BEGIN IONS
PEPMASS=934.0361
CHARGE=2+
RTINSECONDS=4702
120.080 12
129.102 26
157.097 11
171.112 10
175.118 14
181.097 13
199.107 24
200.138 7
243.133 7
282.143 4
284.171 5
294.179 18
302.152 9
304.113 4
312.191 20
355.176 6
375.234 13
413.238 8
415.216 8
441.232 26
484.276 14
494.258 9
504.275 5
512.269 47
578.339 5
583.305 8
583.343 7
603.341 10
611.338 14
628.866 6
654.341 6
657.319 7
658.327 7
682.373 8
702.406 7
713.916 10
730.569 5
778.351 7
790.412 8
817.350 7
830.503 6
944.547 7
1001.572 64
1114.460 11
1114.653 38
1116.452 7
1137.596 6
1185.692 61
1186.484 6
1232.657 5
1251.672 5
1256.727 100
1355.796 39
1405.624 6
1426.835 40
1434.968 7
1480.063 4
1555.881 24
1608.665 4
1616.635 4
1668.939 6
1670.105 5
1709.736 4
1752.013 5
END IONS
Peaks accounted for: y1 at 175.118, y3 at 375.234, y4 at 504.275, y5 at 603.341, y6 at 702.406, y7 at 830.503, y8 at 944.547, y9 at 1001.572, y10 at 1114.653, y11 at 1185.692, y12 at 1256.727, y12 2+ at 628.866, y13 at 1355.796, y14 at 1426.835, y14 2+ at 713.916, y15 at 1555.881, b2 at 199.107, b3 at 312.191, b4 at 441.232, b5 at 512.269, b6 at 611.338, b7 at 682.373, y17-H2O at 1752.013, b2-H2O at 181.097, b3-H2O at 294.179, b5-H2O at 494.258, a2 at 171.112, a4 at 413.238, a5 at 484.276, a6 at 583.343, internal LE at 243.133, internal TLEA at 415.216
Ranking:
  PTLEAVAALGNKVVESLR, probability 99%
Mods: none; Protein match: Interleukin enhancer-binding factor 2 (ILF2, Q12905); Residues: 130-147; Measured neutral mass: 1866.058 Da; Order not shown by the fragments: P1-T2, S16-L17

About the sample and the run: The sample was prepared from Homo sapiens. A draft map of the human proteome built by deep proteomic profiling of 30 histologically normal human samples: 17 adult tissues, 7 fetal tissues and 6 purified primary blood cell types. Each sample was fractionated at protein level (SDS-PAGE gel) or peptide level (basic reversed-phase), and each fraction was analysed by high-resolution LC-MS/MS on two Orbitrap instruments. Experimental condition: clinical group: histologically normal; time: fetal; material: testis; extract: basic reversed-phase peptide fractionation; method: basic reversed-phase fractionation, LTQ Orbitrap Elite; fraction: 04. The method of fragmentation was HCD.